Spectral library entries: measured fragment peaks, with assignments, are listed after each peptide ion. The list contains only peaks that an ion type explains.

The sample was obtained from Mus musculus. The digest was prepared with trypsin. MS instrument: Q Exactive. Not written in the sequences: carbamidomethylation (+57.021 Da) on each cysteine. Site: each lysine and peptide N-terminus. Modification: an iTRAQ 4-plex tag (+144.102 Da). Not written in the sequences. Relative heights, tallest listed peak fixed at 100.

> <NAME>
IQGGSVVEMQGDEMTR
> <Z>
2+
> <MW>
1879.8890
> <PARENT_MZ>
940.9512
m/z | norm. int. | label
104.053 | 8 | immonium M
145.108 | 77 | intact tag
158.092 | 14 | y1-NH3
175.119 | 65 | y1
230.198 | 16 | a1
258.193 | 36 | b1
259.141 | 14 | y2-NH3
276.167 | 12 | y2
386.254 | 17 | b2
407.207 | 27 | y3
500.294 | 23 | b4
536.250 | 100 | y4
559.331 | 14 | a5
569.315 | 44 | b5-H2O
587.328 | 38 | b5
658.401 | 13 | a6
668.385 | 31 | b6-H2O
686.396 | 19 | b6
708.295 | 19 | y6
785.460 | 22 | b7
836.358 | 15 | y7
914.513 | 12 | b8
967.402 | 46 | y8
1096.441 | 26 | y9
1195.513 | 32 | y10
1294.577 | 16 | y11
1495.653 | 30 | y14
1606.687 | 19 | y15-NH3
1623.719 | 12 | y15
Confidence: 99%

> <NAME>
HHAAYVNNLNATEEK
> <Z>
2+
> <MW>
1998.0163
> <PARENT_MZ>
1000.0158
m/z | norm. int. | label
110.071 | 38 | immonium H
136.075 | 13 | immonium Y
145.108 | 35 | intact tag
181.108 | 20 | int HA-CO
209.103 | 36 | int HA
235.107 | 7 | int AY
280.140 | 30 | int HAA
282.168 | 47 | b1
291.214 | 89 | y1
391.232 | 13 | a2
402.246 | 29 | y2-H2O
419.226 | 40 | b2
420.259 | 45 | y2
443.203 | 19 | int HAAY
490.264 | 40 | b3
531.289 | 22 | y3-H2O
533.306 | 8 | a4
549.300 | 38 | y3
561.301 | 41 | b4
632.336 | 8 | y4-H2O
650.348 | 37 | y4
703.375 | 14 | y5-H2O
721.385 | 100 | y5
724.366 | 16 | b5
Confidence: 99%